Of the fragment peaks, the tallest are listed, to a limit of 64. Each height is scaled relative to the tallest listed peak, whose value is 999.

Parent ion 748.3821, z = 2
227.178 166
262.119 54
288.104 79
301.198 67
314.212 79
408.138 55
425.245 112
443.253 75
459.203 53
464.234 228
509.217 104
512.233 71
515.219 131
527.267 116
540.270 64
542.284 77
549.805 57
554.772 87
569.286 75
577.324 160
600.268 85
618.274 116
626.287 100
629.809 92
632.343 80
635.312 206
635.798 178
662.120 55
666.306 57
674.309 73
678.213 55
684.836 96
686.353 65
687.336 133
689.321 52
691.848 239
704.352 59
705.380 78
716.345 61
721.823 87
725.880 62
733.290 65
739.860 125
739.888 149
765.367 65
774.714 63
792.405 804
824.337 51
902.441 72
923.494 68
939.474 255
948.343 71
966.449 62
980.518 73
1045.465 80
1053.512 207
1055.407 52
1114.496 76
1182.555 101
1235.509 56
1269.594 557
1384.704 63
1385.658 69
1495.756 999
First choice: LLSENFSQLDTTK (99%)
Modifications: none
Calculated mass: 1494.7566 Da
Precursor mass error: -4.6 ppm
Explained intensity: 50%
Cleavages seen: 9 of 12
Residues whose order the peaks leave open: D10-K13
Peaks accounted for:
227.178 166 b2
262.119 54 internal-NF
288.104 79 ?
301.198 67 ?
314.212 79 b3
408.138 55 ?
425.245 112 b4-H2O
443.253 75 b4
459.203 53 ?
464.234 228 y4
509.217 104 ?
512.233 71 ?
515.219 131 ?
527.267 116 y9++
540.270 64 b5-NH3
542.284 77 ?
549.805 57 ?
554.772 87 ?
569.286 75 ?
577.324 160 y5
600.268 85 ?
618.274 116 ?
626.287 100 y11-H2O++
629.809 92 ?
632.343 80 ?
635.312 206 y11++
635.798 178 ?
662.120 55 ?
666.306 57 ?
674.309 73 ?
678.213 55 ?
684.836 96 ?
686.353 65 b6-H2O
687.336 133 b6-NH3
689.321 52 ?
691.848 239 y12++
704.352 59 b6
705.380 78 y6
716.345 61 ?
721.823 87 ?
725.880 62 ?
733.290 65 ?
739.860 125 precursor-NH3++
739.888 149 ?
765.367 65 ?
774.714 63 ?
792.405 804 y7
824.337 51 ?
902.441 72 b8-NH3
923.494 68 ?
939.474 255 y8
948.343 71 ?
966.449 62 ?
980.518 73 ?
1045.465 80 ?
1053.512 207 y9
1055.407 52 ?
1114.496 76 ?
1182.555 101 y10
1235.509 56 ?
1269.594 557 y11
1384.704 63 ?
1385.658 69 ?
1495.756 999 ?

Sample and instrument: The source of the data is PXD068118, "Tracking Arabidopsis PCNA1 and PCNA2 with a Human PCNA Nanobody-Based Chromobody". The sample analysed here came from Arabidopsis thaliana. The sample: material: flower buds; treatment: pull-down with RFP-Trap; extract: formaldehyde cross-linked RFP-Trap immunoprecipitate. Digestion was done with trypsin. Instrument = timsTOF Pro 2.